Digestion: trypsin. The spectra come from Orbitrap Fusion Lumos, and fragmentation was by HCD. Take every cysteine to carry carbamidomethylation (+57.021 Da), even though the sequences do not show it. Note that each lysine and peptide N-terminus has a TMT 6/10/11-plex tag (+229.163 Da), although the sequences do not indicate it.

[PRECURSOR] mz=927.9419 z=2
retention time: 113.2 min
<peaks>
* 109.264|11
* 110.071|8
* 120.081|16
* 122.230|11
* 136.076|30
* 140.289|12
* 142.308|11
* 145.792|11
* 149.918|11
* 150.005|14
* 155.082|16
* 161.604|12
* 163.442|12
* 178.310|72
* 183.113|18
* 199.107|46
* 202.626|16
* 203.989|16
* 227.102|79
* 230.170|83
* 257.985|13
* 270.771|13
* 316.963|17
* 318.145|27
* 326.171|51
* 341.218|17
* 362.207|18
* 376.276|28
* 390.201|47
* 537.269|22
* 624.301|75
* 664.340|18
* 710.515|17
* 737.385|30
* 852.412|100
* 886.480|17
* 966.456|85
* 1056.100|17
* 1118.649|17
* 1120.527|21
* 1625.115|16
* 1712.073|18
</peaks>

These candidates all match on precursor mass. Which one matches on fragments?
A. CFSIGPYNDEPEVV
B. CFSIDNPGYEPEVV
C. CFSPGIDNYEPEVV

CFSIDNPGYEPEVV, option B. Series b and y, matched ions: 4 for A, 7 for B and 4 for C.

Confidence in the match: 99%
Annotated peaks: 390.201: b1, 537.269: b2, 624.301: b3, 737.385: b4, 852.412: b5, 966.456: b6, 1120.527: b8, 362.207: a1, 318.145: internal PGY, 326.171: internal PEV, 120.081: imm. F, 136.076: imm. Y, 230.170: whole tag